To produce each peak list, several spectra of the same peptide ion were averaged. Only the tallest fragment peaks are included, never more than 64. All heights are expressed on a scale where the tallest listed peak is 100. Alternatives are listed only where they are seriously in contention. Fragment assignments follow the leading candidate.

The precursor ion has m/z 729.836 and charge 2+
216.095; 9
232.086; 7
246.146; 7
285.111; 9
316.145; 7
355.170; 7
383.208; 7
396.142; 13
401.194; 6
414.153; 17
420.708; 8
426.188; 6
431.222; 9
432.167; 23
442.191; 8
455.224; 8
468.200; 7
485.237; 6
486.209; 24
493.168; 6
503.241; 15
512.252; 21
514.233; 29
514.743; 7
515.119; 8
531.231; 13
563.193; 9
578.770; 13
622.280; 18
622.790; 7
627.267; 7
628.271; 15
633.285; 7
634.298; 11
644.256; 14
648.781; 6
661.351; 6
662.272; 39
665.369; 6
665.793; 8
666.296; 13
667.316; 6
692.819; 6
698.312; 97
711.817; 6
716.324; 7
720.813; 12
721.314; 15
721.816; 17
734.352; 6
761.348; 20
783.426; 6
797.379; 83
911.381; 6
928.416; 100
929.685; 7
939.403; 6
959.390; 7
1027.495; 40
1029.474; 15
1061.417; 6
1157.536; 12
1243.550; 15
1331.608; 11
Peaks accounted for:
- y2 +AR, 246.146
- y3 +H, 383.208
- y4 +E, 512.252
- y5 +D, 627.267
- y6 +A, 698.312
- y7 +V, 797.379
- y8 +M, 928.416
- y9 +V, 1027.495
- y9²⁺, 514.233
- y10²⁺ +E, 578.770
- y11 +S, 1243.550
- y11²⁺, 622.280
- y12²⁺ +S, 665.793
- b3 +GAS, 216.095
- b5 +SE, 432.167
- b6 +V, 531.231
- b7 +M, 662.272
- b8 +V, 761.348
- y8-NH3, 911.381
- y13-NH3²⁺, 692.819
- b4-H2O, 285.111
- b5-H2O, 414.153
- b7-H2O, 644.256
- a6, 503.241
- p-H2O²⁺, 720.813
- p-NH3²⁺, 721.314
- int SEV, 316.145
- y9²⁺+i, 514.743
- y11²⁺+i, 622.790
- y12²⁺+i, 666.296
- p-NH3²⁺+i, 721.816
Peptide matches:
#1 GASSEVMVADEHAR: 0.99
Modified residues: none; Molecular formula: C58H95N19O23S

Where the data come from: Organism of origin: Zea mays. The spectra were recorded with CID fragmentation.